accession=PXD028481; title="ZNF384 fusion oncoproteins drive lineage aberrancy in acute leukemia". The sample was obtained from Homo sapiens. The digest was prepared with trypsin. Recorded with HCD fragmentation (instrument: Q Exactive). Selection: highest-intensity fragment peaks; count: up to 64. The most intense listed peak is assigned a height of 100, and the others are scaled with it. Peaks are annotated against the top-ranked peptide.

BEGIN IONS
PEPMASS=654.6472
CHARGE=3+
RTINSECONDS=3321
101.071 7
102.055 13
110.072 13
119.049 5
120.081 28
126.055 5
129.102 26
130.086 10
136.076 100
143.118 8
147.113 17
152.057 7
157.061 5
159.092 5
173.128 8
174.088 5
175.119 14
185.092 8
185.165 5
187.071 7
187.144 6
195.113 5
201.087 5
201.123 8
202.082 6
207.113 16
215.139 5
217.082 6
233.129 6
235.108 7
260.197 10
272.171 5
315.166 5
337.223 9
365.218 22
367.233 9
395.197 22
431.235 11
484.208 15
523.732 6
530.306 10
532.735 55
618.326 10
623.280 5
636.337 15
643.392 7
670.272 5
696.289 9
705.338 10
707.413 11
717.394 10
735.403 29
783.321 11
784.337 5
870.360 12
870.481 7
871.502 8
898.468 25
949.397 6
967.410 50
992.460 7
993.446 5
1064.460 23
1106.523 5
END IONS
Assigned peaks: 175.119: y1 +R, 395.197: y3 +YG, 696.289: y6 +GED, 783.321: y7 +S, 870.360: y8 +S, 967.410: y9 +P, 484.208: y9^2+, 1064.460: y10 +P, 532.735: y10^2+, 195.113: b2 +PP, 365.218: b4 +GL, 636.337: b7 +PSS, 735.403: b8 +V, 898.468: b9 +Y, 949.397: y9-18, 523.732: y10-18^2+, 618.326: b7-18, 717.394: b8-18, 337.223: a4, 707.413: a8, 185.092: internal-PS, 187.071: internal-GE, 102.055: imm E, 136.076: imm Y
What it could be:
  PPGLPSSVYPPSSGEDYGR: high
Elemental formula: C87H128N22O30 | Error: +1.6 ppm | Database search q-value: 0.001 | From protein: Transcription factor E2-alpha (TCF3, P15923) | Order not fixed by the main ion series: G3-L4, P5-S7, G14-D16, Y17-G18